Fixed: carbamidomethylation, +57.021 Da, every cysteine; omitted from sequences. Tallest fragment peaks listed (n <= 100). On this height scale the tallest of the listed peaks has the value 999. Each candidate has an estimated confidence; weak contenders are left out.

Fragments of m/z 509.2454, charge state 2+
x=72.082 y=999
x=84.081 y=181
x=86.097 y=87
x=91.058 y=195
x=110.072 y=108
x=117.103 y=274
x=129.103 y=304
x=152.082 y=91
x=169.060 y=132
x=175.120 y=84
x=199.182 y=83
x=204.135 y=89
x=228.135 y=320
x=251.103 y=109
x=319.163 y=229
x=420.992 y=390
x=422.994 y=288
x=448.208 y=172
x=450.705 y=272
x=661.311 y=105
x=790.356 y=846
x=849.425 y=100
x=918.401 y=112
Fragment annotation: 175.120 -> y1 +R, 661.311 -> y5, 790.356 -> y6 +E, 228.135 -> b2 +LN, 86.097 -> L/I immonium
Leading candidate: LNEDEELR
Match confidence: 90%
Other candidates: none
Elemental formula: C41H68N12O18
Mass error: -1.2 ppm
Explained intensity: 26%
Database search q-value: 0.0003
Protein's organism: Flavobacterium johnsoniae
Precursor neutral mass: 1016.476 Da
Order not shown by the fragments: L1-N2, D4-L7

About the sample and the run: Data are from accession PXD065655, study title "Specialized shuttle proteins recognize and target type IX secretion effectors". The sample was prepared from Flavobacterium johnsoniae. Recorded for this sample: strain: CJ1827 (streptomycin-resistant derivative of ATCC 17061); material: cell lysate; medium: Casitone Yeast Extract (CYE); extract: anti-GFP co-immunoprecipitation after DSSO cross-linking. Proteins were proteolysed with trypsin. Measurements were performed with Q Exactive Plus as the instrument. Note that fragments of known charge are reported as if singly charged.